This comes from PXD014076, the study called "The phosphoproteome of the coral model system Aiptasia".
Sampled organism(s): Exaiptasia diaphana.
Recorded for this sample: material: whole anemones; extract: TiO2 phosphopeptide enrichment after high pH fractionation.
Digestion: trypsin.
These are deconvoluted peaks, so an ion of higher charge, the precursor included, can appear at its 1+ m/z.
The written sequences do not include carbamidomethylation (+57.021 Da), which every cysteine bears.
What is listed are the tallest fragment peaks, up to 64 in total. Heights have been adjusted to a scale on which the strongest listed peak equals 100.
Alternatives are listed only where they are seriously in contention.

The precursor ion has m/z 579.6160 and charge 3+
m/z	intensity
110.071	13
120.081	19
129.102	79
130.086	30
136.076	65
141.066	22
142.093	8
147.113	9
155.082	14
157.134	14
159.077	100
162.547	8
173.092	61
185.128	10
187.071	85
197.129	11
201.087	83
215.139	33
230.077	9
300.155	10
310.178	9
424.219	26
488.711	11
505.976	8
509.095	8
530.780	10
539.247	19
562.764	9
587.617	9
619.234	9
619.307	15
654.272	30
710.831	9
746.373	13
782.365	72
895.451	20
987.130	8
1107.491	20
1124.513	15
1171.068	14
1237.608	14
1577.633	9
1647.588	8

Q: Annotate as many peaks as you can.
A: 147.113 y_1, 310.178 y_2, 424.219 y_3, 539.247 y_4, 654.272 y_5, 782.365 y_6, 895.451 y_7, 1124.513 y_9, 562.764 y_9^2, 1237.608 y_10, 619.307 y_10^2, 187.071 b_2, 300.155 b_3, 129.102 y_1-H2O, 130.086 y_1-NH3, 1107.491 y_9-NH3, 710.831 y_12-NH3^2, 159.077 a_2, 157.134 internal-AI-CO, 173.092 internal-AE-CO, 185.128 internal-AI, 201.087 internal-AE, 230.077 internal-DN, 136.076 Imm-Y

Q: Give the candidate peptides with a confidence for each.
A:
1. DAIAELDNLKDDNYK, 99%